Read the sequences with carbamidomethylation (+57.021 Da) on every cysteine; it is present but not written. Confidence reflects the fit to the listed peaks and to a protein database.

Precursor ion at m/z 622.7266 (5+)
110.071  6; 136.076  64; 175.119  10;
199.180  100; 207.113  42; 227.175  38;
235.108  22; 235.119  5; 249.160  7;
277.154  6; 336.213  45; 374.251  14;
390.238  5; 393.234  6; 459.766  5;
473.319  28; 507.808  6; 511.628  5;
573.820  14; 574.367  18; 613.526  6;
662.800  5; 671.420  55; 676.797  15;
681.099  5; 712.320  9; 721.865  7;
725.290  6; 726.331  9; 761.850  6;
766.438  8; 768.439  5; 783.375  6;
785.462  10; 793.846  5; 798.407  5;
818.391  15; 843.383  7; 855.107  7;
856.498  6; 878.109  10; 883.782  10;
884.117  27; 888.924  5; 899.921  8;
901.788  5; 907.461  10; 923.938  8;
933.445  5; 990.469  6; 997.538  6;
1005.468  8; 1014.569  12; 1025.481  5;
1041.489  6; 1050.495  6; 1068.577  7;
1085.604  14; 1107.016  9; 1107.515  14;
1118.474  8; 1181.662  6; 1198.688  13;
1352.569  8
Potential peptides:
#1 IIYASGLDSHYQTEPHVLAGTANPTVAKR	99%
PTMs: none; Elemental formula: C138H217N39O43; Calculated mass: 3108.5992 Da; Explained intensity: 70%; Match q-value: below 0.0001; Protein match: Teneurin-3 (TENM3, Q9P273); Position in protein: 1706-1734; Organism: Homo sapiens; Observed mass: 3108.597 Da; Order taken from the database: S5-E14, P15-V17, G20-T21, A27-K28
Labelled peaks: 110.071 [imm(H)], 136.076 [imm(Y)], 175.119 [y1], 199.180 [a2], 207.113 [int(YA-CO)], 227.175 [b2], 235.108 [int(YA)], 235.119 [int(PH)], 249.160 [int(IY-CO)], 277.154 [int(IY)], 336.213 [y6²⁺], 374.251 [y3], 390.238 [b3], 393.234 [y7²⁺], 473.319 [y4], 574.367 [y5], 671.420 [y6], 766.438 [y15²⁺], 768.439 [y7-NH3], 785.462 [y7], 856.498 [y8], 883.782 [y25³⁺], 884.117 [y25³⁺+i], 907.461 [y26³⁺], 997.538 [y10-NH3], 1014.569 [y10], 1068.577 [y11-NH3], 1085.604 [y11], 1181.662 [y12-NH3], 1198.688 [y12]

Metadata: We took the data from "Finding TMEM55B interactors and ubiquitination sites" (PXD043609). The sample originates from Homo sapiens. Conditions of this sample: strain: U2OS; material: cells; genotype: overexpression of TMEM55B-GFP; extract: GFP immunoprecipitation, gel bands. Enzyme: trypsin. Data were collected with HCD fragmentation on Orbitrap Fusion Lumos.